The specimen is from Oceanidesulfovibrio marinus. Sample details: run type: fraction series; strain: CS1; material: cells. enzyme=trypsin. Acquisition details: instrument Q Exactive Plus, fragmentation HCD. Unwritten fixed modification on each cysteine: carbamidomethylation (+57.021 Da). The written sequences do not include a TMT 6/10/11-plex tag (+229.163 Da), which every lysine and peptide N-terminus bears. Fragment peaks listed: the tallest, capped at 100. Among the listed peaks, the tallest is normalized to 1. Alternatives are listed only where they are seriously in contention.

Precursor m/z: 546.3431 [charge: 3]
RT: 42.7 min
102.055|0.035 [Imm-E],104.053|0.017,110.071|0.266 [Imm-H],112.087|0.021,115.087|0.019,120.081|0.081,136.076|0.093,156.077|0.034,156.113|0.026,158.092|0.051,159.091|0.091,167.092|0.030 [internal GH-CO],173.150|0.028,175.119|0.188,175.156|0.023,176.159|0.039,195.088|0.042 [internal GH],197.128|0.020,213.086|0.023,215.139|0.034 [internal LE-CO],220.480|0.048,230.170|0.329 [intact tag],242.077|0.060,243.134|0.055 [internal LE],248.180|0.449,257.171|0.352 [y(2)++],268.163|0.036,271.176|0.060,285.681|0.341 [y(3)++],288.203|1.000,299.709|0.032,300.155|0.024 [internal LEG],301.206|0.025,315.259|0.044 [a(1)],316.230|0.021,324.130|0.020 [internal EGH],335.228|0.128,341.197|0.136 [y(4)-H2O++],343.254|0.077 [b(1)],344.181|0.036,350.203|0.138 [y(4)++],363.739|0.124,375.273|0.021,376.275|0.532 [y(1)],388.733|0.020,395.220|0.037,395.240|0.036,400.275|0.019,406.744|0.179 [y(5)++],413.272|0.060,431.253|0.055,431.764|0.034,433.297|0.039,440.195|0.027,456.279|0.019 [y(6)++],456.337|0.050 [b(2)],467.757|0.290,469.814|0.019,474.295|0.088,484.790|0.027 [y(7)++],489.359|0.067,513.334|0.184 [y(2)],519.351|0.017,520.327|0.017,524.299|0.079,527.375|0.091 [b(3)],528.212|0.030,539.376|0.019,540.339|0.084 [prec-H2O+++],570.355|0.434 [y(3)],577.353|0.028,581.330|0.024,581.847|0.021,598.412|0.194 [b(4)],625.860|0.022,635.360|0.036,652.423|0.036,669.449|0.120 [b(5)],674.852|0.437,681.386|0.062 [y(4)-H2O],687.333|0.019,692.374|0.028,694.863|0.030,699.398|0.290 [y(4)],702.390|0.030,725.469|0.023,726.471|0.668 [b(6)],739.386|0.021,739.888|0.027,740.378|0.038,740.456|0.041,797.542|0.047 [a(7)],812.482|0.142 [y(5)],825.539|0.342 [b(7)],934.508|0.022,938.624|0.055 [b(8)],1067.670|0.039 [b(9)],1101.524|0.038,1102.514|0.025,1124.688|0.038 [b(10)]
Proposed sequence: ILAAAGVLEGHK (confidence 0.99)
PTMs: only the fixed ones
Formula: C69[13C]8H131N17[15N]2O19
Error: -0.2 ppm
Explained intensity: 54%
Backbone bonds with an ion: 11 of 11
Measured neutral mass: 1636.007 Da
Termini: one end was not made by the enzyme